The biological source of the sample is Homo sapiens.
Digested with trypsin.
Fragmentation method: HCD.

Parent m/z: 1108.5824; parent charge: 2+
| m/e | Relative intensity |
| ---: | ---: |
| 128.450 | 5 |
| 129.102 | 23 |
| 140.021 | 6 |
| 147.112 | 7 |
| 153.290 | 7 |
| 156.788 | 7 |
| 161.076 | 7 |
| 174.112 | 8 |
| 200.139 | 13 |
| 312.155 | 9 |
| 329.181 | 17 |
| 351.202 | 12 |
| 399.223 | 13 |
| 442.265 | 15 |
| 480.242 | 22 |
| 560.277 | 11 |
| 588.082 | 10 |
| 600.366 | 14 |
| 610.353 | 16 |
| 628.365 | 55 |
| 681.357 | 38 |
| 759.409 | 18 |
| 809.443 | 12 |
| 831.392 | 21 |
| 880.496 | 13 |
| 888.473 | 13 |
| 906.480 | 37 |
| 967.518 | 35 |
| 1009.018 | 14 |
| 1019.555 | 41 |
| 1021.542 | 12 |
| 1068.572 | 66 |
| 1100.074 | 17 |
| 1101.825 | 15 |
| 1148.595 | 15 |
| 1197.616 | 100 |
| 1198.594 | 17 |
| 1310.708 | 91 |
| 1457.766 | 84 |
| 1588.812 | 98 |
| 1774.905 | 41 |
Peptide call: AKELSVMFIETSAKTGYNVK
Probability correct: 99%
Modifications: none; Elemental formula: C99H162N24O31S; Calculated mass: 2215.1559 Da; Error: -2.5 ppm; Share of listed intensity explained: 83%; Protein match: Ras-related protein Rab-6B (RAB6B, Q9NRW1); Protein positions: 145-164; Protein's organism: Homo sapiens; Residues whose order the peaks leave open: A1-K2, S5-V6, T15-V19
Peak annotations:
129.102  y1-H2O
147.112  y1
200.139  b2
312.155  b3-NH3
329.181  b3
442.265  b4
610.353  b6-H2O
628.365  b6
681.357  y6
759.409  b7
809.443  y7
880.496  y8
888.473  b8-H2O
906.480  b8
967.518  y9
1009.018  y18 2+
1019.555  b9
1068.572  y10
1100.074  parent-NH3 2+
1148.595  b10
1197.616  y11
1310.708  y12
1457.766  y13
1588.812  y14
1774.905  y16